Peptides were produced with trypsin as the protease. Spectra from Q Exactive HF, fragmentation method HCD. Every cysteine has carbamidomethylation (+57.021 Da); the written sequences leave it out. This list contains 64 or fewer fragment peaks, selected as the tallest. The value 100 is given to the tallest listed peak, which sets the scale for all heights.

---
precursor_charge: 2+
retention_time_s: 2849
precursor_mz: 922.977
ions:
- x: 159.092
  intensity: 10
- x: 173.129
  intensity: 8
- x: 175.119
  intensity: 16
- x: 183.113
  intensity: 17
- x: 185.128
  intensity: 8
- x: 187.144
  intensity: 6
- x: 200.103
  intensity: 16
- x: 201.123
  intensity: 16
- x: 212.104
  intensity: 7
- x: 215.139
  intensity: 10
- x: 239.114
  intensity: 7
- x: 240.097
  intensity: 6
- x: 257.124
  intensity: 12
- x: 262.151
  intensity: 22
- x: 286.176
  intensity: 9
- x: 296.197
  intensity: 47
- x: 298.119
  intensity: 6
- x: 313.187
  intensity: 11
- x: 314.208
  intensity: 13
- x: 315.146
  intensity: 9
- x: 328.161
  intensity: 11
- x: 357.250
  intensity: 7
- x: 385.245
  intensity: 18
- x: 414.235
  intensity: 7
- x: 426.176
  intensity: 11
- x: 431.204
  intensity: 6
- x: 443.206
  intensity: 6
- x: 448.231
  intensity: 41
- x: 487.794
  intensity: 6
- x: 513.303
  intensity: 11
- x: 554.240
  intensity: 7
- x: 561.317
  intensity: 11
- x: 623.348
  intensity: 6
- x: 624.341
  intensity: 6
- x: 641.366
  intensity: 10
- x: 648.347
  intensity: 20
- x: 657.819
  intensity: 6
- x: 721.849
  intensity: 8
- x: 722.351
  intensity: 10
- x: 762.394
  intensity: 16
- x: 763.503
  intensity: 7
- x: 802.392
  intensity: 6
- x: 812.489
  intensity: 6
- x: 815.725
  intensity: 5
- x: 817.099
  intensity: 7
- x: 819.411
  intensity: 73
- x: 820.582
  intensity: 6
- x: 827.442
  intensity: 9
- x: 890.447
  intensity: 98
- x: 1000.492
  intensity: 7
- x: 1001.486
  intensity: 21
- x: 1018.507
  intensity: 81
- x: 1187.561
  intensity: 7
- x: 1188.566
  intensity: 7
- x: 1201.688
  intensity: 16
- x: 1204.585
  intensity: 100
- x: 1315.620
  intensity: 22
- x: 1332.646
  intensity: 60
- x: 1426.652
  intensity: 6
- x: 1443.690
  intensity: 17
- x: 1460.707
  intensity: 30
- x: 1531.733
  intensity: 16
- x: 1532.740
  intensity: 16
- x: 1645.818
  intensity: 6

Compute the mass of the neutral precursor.
Neutral mass = 2 × (m/z − 1.00728) = 1843.939 Da.

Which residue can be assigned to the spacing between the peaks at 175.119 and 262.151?
Gap 87.032: serine (S), residue mass 87.032.

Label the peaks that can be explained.
175.119 -> y1 +R; 262.151 -> y2 +S; 448.231 -> y3 +W; 561.317 -> y4 +I; 648.347 -> y5 +S; 762.394 -> y6 +N; 819.411 -> y7 +G; 890.447 -> y8 +A; 1018.507 -> y9 +Q; 1204.585 -> y10 +W; 1332.646 -> y11 +Q; 1460.707 -> y12 +Q; 1531.733 -> y13 +A; 201.123 -> b2 +VT; 314.208 -> b3 +L; 385.245 -> b4 +A; 513.303 -> b5 +Q; 641.366 -> b6 +Q; 827.442 -> b7 +W; 431.204 -> y3-17; 802.392 -> y7-17; 1000.492 -> y9-18; 1001.486 -> y9-17; 1187.561 -> y10-17; 1315.620 -> y11-17; 657.819 -> y11-18^2; 1443.690 -> y12-17; 721.849 -> y12-18^2; 183.113 -> b2-18; 296.197 -> b3-18; 623.348 -> b6-18; 624.341 -> b6-17; 173.129 -> a2; 357.250 -> a4; 185.128 -> internal LA; 187.144 -> internal TL-28; 200.103 -> internal AQ; 215.139 -> internal TL; 257.124 -> internal QQ; 286.176 -> internal TLA; 313.187 -> internal LAQ; 315.146 -> internal QW; 328.161 -> internal AQQ; 414.235 -> internal TLAQ; 443.206 -> internal QQW; 159.092 -> W immonium; 722.351 -> y12-18^2 13C; 1188.566 -> y10-17 13C; 1532.740 -> y13 13C

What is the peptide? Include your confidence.
VTLAQQWQAGNSIWSR
Estimated confidence: secure

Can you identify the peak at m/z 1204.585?
Ion: y10. m/z: 1204.585. Corresponds to the last 10 residues (WQAGNSIWSR), charge 1+.